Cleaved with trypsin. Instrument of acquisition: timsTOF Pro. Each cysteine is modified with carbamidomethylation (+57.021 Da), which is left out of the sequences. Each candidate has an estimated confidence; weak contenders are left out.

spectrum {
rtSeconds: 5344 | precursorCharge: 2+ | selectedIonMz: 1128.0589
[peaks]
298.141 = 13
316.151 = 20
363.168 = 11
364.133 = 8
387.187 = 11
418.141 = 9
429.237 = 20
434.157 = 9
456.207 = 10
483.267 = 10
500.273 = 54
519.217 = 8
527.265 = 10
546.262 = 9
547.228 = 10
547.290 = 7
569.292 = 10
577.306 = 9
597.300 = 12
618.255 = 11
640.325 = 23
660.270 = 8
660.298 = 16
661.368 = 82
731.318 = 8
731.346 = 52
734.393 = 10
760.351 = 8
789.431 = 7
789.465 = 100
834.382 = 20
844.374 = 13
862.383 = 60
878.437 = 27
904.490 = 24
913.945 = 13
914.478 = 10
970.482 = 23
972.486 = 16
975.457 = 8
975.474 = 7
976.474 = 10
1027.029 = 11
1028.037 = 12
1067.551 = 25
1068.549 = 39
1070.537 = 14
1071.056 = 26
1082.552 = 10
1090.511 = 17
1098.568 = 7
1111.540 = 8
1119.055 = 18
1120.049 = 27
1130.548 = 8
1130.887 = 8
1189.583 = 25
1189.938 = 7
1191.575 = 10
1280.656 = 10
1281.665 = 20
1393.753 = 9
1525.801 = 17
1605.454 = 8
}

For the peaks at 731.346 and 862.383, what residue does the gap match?
The spacing of 131.037 matches methionine (M), whose residue mass is 131.040.

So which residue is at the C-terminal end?
R = arginine.

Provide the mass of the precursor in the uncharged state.
The neutral mass is 2254.103 Da, from (m/z − 1.00728) × 2.

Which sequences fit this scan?
- DSLLACAMLNVYDKPFLER, firm

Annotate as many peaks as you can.
661.368 (y5), 789.465 (y6), 904.490 (y7), 1067.551 (y8), 1280.656 (y10), 1393.753 (y11), 878.437 (y14^2), 913.945 (y15^2), 970.482 (y16^2), 1027.029 (y17^2), 1070.537 (y18^2), 316.151 (b3), 429.237 (b4), 500.273 (b5), 660.298 (b6), 731.346 (b7), 862.383 (b8), 975.457 (b9), 976.474 (b17^2), 547.290 (y4-17), 298.141 (b3-18), 844.374 (b8-18), 834.382 (a8), 1119.055 (parent-18^2), 434.157 (internal ACAM)

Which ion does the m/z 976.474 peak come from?
The peak at m/z 976.474 comes from b17^2, that is, the first 17 residues (DSLLACAMLNVYDKPFL), charge 2+.

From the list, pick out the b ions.
b3, b4, b5, b6, b7, b8, b9 and b17.

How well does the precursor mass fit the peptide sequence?
With a calculated m/z of 1128.0636, the error comes to -4.2 ppm.

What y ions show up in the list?
y5, y6, y7, y8, y10, y11, y14, y15, y16, y17 and y18.